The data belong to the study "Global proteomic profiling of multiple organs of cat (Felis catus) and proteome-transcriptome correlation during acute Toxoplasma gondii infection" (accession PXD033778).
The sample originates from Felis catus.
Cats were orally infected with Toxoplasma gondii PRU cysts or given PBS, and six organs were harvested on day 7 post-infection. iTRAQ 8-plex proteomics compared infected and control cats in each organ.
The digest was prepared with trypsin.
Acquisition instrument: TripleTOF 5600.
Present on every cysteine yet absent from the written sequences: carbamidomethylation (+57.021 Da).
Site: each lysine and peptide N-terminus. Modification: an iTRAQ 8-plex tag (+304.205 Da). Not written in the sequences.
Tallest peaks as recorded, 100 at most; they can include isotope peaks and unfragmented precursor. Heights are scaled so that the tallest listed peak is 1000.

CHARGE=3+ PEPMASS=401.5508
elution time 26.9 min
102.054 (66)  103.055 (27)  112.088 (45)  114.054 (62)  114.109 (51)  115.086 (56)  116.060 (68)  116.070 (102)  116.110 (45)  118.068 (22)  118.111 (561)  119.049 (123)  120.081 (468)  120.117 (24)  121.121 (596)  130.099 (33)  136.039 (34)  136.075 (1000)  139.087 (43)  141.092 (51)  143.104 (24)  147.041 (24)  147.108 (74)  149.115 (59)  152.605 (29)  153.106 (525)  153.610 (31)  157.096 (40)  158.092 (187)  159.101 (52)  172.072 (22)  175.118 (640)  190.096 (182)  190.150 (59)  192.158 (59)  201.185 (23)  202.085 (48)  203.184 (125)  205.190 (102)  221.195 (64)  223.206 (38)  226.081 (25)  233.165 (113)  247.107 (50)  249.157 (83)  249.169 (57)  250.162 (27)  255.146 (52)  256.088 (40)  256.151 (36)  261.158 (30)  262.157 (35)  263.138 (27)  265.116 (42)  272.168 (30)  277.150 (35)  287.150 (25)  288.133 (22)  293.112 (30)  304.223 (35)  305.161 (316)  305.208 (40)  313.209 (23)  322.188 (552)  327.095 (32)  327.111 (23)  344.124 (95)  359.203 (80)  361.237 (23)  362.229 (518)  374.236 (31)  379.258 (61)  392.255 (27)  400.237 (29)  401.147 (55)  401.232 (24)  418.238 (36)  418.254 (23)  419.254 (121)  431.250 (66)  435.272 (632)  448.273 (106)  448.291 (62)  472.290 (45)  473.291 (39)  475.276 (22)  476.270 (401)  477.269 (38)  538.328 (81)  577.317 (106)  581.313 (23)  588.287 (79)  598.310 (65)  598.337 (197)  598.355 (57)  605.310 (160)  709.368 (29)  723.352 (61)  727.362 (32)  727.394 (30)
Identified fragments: 102.054 = immonium E, 114.109 = reporter ion, 116.110 = reporter ion, 118.111 = reporter ion, 120.117 = reporter ion, 121.121 = reporter ion, 136.075 = immonium Y, 158.092 = y1-NH3, 175.118 = y1, 233.165 = int IF-CO, 261.158 = int IF, 265.116 = int EY-CO, 293.112 = int EY, 305.161 = y2-NH3, 322.188 = y2, 362.229 = b1, 418.238 = y3-NH3, 435.272 = y3, 448.273 = a2, 476.270 = b2, 477.269 = b2 M+1, 577.317 = a3, 581.313 = y4-NH3, 588.287 = b3-NH3, 598.337 = y4, 605.310 = b3, 709.368 = y5-H2O, 727.362 = y5
Best hit: GNEYIFR
Posterior probability: 50%
Could also be: GNEYLFR, probability 50%
Leucine and isoleucine cannot be told apart here.